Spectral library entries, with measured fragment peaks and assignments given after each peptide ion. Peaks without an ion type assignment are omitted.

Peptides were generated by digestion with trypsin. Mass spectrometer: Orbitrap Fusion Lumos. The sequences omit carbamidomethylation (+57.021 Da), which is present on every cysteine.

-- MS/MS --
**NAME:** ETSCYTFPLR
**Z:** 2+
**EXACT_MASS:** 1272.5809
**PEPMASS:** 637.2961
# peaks
    133.04 ; intensité 148 (imm(C(cam)))
    136.08 ; intensité 146 (imm(Y))
    175.12 ; intensité 193 (y1)
    203.10 ; intensité 146 (a2)
    211.14 ; intensité 43 (int PL)
    213.09 ; intensité 177 (b2-18)
    231.10 ; intensité 73 (b2)
    248.07 ; intensité 143 (int SC)
    300.12 ; intensité 79 (b3-18)
    346.18 ; intensité 54 (int TFP)
    368.23 ; intensité 207 (y3-17)
    385.26 ; intensité 730 (y3)
    460.15 ; intensité 67 (b4-18)
    532.32 ; intensité 503 (y4)
    633.37 ; intensité 996 (y5)
    796.43 ; intensité 1000 (y6)
    938.46 ; intensité 48 (y7-18)
    956.46 ; intensité 386 (y7)
    1043.50 ; intensité 668 (y8)
Conf.: near certain

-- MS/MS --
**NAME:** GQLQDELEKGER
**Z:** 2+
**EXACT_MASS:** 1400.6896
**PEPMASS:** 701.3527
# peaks
    101.07 ; intensité 32 (imm(Q))
    158.09 ; intensité 35 (a2)
    169.06 ; intensité 288 (b2-17)
    175.12 ; intensité 151 (y1)
    186.09 ; intensité 912 (b2)
    214.16 ; intensité 22 (int QL-28)
    240.13 ; intensité 27 (int EK-18)
    242.15 ; intensité 120 (int QL)
    244.09 ; intensité 33 (int QD)
    245.08 ; intensité 20 (int DE)
    258.15 ; intensité 22 (int EK)
    281.16 ; intensité 21 (b3-18)
    282.14 ; intensité 33 (b3-17)
    299.17 ; intensité 236 (b3)
    304.16 ; intensité 22 (y2)
    357.17 ; intensité 57 (int LQD)
    361.18 ; intensité 238 (y3)
    410.20 ; intensité 24 (b4-17)
    421.72 ; intensité 26 (y7-18^2)
    472.25 ; intensité 19 (y4-17)
    486.22 ; intensité 38 (int LQDE)
    488.24 ; intensité 25 (y8^2)
    489.28 ; intensité 308 (y4)
    525.23 ; intensité 31 (b5-17)
    543.27 ; intensité 125 (y9-18^2)
    618.32 ; intensité 249 (y5)
    663.84 ; intensité 31 (y11-18^2)
    731.40 ; intensité 337 (y6)
    842.43 ; intensité 78 (y7-18)
    860.45 ; intensité 482 (y7)
    957.45 ; intensité 105 (y8-18)
    975.47 ; intensité 1000 (y8)
    1085.52 ; intensité 107 (y9-18)
    1086.51 ; intensité 526 (y9-17)
    1103.53 ; intensité 801 (y9)
    1198.60 ; intensité 44 (y10-18)
    1216.61 ; intensité 968 (y10)
    1327.65 ; intensité 92 (y11-17)
    1401.69 ; intensité 817 (prec)
Conf.: near certain

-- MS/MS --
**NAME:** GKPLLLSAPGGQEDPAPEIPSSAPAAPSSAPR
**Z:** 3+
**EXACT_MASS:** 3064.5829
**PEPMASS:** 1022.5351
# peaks
    157.10 ; intensité 19 (int PS-28)
    169.10 ; intensité 40 (b2-17)
    183.15 ; intensité 24 (int PL-28)
    185.09 ; intensité 22 (int PS)
    186.12 ; intensité 26 (b2)
    199.11 ; intensité 55 (int PE-28)
    211.14 ; intensité 40 (int PL)
    227.10 ; intensité 228 (int PE)
    240.13 ; intensité 18 (int APA)
    254.11 ; intensité 32 (int PSS-18)
    272.12 ; intensité 21 (int PSS)
    272.17 ; intensité 19 (y2)
    284.12 ; intensité 14 (int DPA)
    324.23 ; intensité 73 (int PLL)
    340.18 ; intensité 58 (int PEI)
    343.16 ; intensité 41 (int PSSA)
    395.19 ; intensité 40 (int PAPE)
    427.23 ; intensité 18 (y9^2)
    437.31 ; intensité 34 (int PLLL)
    469.21 ; intensité 33 (int PGGQE)
    509.34 ; intensité 14 (b5)
    584.23 ; intensité 187 (int PGGQED)
    595.38 ; intensité 18 (int PLLLSA)
    598.30 ; intensité 47 (y13^2)
    614.32 ; intensité 144 (y6)
    622.43 ; intensité 18 (b6)
    685.37 ; intensité 27 (y7)
    709.47 ; intensité 19 (b7)
    756.39 ; intensité 25 (y8)
    780.50 ; intensité 58 (b8)
    836.42 ; intensité 14 (y9-17)
    853.45 ; intensité 460 (y9)
    924.48 ; intensité 59 (y10)
    1011.53 ; intensité 71 (y11)
    1098.55 ; intensité 76 (y12)
    1177.60 ; intensité 79 (y13-18)
    1195.60 ; intensité 1000 (y13)
    1308.68 ; intensité 27 (y14)
    1363.72 ; intensité 72 (b14)
    1531.81 ; intensité 58 (b16)
    1534.78 ; intensité 52 (y16)
Conf.: near certain

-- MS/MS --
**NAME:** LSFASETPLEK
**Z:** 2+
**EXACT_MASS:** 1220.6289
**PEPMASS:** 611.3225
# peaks
    120.08 ; intensité 1000 (imm(F))
    129.10 ; intensité 69 (y1-18)
    130.09 ; intensité 54 (y1-17)
    147.11 ; intensité 92 (y1)
    159.08 ; intensité 23 (int AS)
    173.13 ; intensité 294 (a2)
    183.11 ; intensité 64 (b2-18)
    183.15 ; intensité 36 (int PL-28)
    191.12 ; intensité 203 (int FA-28)
    201.12 ; intensité 243 (b2)
    207.11 ; intensité 209 (int SF-28)
    211.14 ; intensité 42 (int PL)
    213.09 ; intensité 20 (int ET-18)
    217.08 ; intensité 23 (int SE)
    219.11 ; intensité 135 (int FA)
    231.10 ; intensité 25 (int ET)
    235.11 ; intensité 115 (int SF)
    258.14 ; intensité 89 (y2-18)
    276.15 ; intensité 104 (y2)
    306.15 ; intensité 81 (int SFA)
    312.19 ; intensité 26 (int TPL)
    318.13 ; intensité 39 (int SET)
    330.18 ; intensité 317 (b3-18)
    340.19 ; intensité 164 (int PLE)
    348.19 ; intensité 58 (b3)
    389.17 ; intensité 25 (int ASET)
    389.24 ; intensité 37 (y3)
    391.23 ; intensité 41 (a4)
    419.23 ; intensité 21 (b4)
    441.23 ; intensité 47 (int ETPL)
    468.28 ; intensité 51 (y4-18)
    486.29 ; intensité 916 (y4)
    569.33 ; intensité 41 (y5-18)
    587.34 ; intensité 319 (y5)
    698.37 ; intensité 36 (y6-18)
    716.38 ; intensité 179 (y6)
    785.40 ; intensité 97 (y7-18)
    803.41 ; intensité 984 (y7)
    856.43 ; intensité 121 (y8-18)
    874.45 ; intensité 830 (y8)
    1003.51 ; intensité 82 (y9-18)
    1021.52 ; intensité 389 (y9)
    1090.53 ; intensité 76 (y10-18)
    1108.55 ; intensité 321 (y10)
Conf.: near certain

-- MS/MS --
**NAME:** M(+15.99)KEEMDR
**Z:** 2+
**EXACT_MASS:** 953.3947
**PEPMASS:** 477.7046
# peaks
    102.05 ; intensité 36 (imm(E))
    175.12 ; intensité 296 (y1)
    212.14 ; intensité 227 (b2-64)
    259.11 ; intensité 39 (b2-17)
    276.14 ; intensité 103 (b2)
    290.14 ; intensité 77 (y2)
    404.18 ; intensité 79 (y6^2)
    421.19 ; intensité 139 (y3)
    468.70 ; intensité 75 (prec-18^2)
    550.23 ; intensité 478 (y4)
    661.26 ; intensité 132 (y5-18)
    679.27 ; intensité 1000 (y5)
    807.36 ; intensité 180 (y6)
Conf.: near certain

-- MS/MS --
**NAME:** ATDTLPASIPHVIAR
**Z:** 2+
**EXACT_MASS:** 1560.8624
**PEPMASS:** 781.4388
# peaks
    145.10 ; intensité 15 (a2)
    155.08 ; intensité 12 (b2-18)
    169.10 ; intensité 15 (int PA)
    173.09 ; intensité 43 (b2)
    175.12 ; intensité 22 (y1)
    213.16 ; intensité 16 (int VI)
    235.12 ; intensité 19 (int PH)
    238.12 ; intensité 19 (int PAS-18)
    246.16 ; intensité 10 (y2)
    256.13 ; intensité 29 (int PAS)
    270.11 ; intensité 26 (b3-18)
    282.18 ; intensité 12 (int LPA)
    288.12 ; intensité 26 (b3)
    300.12 ; intensité 46 (int TDT-18)
    318.13 ; intensité 27 (int TDT)
    334.19 ; intensité 14 (int PHV)
    359.24 ; intensité 16 (y3)
    369.21 ; intensité 12 (int LPAS)
    371.15 ; intensité 115 (b4-18)
    389.17 ; intensité 120 (b4)
    447.27 ; intensité 12 (int IPHV)
    484.24 ; intensité 41 (b5-18)
    502.25 ; intensité 18 (b5)
    595.37 ; intensité 10 (y5)
    675.39 ; intensité 17 (y6-17)
    692.42 ; intensité 239 (y6)
    805.51 ; intensité 30 (y7)
    892.53 ; intensité 64 (y8)
    963.57 ; intensité 47 (y9)
    1042.61 ; intensité 11 (y10-18)
    1043.60 ; intensité 31 (y10-17)
    1060.62 ; intensité 1000 (y10)
    1173.71 ; intensité 30 (y11)
Conf.: near certain